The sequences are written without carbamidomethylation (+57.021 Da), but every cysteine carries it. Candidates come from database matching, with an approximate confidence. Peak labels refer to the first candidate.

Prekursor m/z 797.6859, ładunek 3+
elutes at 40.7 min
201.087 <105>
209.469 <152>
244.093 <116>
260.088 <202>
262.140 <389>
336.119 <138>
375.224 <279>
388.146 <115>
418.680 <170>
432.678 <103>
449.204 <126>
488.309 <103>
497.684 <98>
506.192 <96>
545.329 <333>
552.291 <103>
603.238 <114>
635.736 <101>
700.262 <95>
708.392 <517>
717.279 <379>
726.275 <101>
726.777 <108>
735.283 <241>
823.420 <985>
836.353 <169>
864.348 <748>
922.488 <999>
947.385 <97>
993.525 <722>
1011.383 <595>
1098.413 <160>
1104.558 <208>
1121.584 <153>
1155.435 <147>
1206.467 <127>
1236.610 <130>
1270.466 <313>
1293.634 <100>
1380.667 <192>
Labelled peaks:
262.140: y2 +DK
375.224: y3 +I
488.309: y4 +L
545.329: y5 +G
708.392: y6 +Y
823.420: y7 +D
922.488: y8 +V
993.525: y9 +A
1121.584: y10 +Q
1236.610: y11 +D
1293.634: y12 +G
1380.667: y13 +S
603.238: b5
717.279: b6 +N
864.348: b7 +F
432.678: b7 2+
1011.383: b8 +M(+15.99)
506.192: b8 2+
1098.413: b9 +S
1155.435: b10 +G
1270.466: b11 +D
635.736: b11 2+
735.283: b13 2+ +QA
1104.558: y10-NH3
552.291: y10-H2O 2+
947.385: b8-CH4SO
497.684: b8-NH3 2+
1206.467: b11-CH4SO
726.275: b13-H2O 2+
726.777: b13-NH3 2+
836.353: a7
244.093: internal-DQ
260.088: internal-SGD
336.119: internal-DYG
388.146: internal-SGDQ
449.204: internal-AVDY
Peptide candidates: {"DTDRDNFM(+15.99)SGDQAVDYGLIDK": 0.99}
PTMs: oxidation on M8; Molecular formula: C99H151N27O40S; Monoisotopic mass: 2390.0332 Da; Precursor error: +1.1 ppm; Matched intensity: 95%; Bond coverage: 15 of 20; From protein: ATP-dependent Clp protease proteolytic subunit (clpP, Q0KBK4); Protein's organism: Cupriavidus necator; Stretches of unproven order: D1-D5, D20-K21

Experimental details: Organism: Cupriavidus necator H16. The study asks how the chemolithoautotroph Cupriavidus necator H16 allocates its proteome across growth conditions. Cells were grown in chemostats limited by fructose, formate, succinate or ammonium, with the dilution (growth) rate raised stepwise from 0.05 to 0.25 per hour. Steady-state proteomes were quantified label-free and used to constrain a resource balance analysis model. Sample details: strain: H16 (DSM 428); genome: GCA_000009285.2; material: whole cells; setting: chemostat steady state; medium: minimal medium, ammonium limitation (fructose carbon source); dilution rate: 0.25 per hour. Peptides were generated by digestion with trypsin. Recorded with HCD fragmentation (instrument: Q Exactive HF).